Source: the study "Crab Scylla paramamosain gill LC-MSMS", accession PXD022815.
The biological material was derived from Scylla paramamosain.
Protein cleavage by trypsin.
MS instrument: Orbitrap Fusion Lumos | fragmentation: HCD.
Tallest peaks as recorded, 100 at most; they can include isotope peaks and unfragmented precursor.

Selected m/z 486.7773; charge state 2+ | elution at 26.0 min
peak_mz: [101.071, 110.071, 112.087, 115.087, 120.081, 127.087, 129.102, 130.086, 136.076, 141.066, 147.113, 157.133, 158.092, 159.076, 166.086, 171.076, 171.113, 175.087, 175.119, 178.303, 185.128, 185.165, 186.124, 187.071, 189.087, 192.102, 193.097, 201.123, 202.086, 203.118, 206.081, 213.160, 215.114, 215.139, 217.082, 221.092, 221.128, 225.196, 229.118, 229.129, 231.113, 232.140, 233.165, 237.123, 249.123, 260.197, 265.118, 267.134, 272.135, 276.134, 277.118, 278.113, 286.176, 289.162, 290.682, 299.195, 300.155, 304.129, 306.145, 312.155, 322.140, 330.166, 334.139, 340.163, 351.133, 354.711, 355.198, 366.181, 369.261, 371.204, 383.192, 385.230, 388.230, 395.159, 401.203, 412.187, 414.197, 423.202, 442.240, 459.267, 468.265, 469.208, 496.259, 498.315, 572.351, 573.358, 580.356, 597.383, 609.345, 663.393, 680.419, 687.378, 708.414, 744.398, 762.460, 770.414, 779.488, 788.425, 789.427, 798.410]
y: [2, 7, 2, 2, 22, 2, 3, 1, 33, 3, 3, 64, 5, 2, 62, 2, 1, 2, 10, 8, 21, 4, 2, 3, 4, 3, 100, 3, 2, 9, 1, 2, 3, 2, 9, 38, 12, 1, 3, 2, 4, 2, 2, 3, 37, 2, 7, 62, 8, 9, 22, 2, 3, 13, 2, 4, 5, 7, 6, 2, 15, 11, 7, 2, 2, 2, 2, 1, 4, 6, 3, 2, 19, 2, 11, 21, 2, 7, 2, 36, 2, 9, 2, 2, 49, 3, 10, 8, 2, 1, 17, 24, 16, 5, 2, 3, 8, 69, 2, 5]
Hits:
1. AITDLAVGGR, 99%
Mass error: +0.1 ppm
Intensity explained: 36%
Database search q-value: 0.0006
Source protein: Laminin subunit gamma-1 (O3P69_006102, A0AAW0U5X4)
Organism: Scylla paramamosain
Peptide ends: one end was not made by the enzyme
Order taken from the database: A1-I2
Interpreted peaks:
y8 788.425
a2 157.133
y6 572.351
y5 459.267
y7 687.378
b2 185.128
y4 388.230
y3 289.162
b4 401.203
ITD internal 330.166
y1 175.119
y3-17 272.135
y4-17 371.204
y1-17 158.092
DLA internal 300.155
b4-18 383.192
y8-18 770.414
y6 iso1 573.358
b3 286.176
y2-17 215.114
ITD-18 internal 312.155
y8 iso1 789.427
y5-17 442.240
y2 232.140
immonium R-17 112.087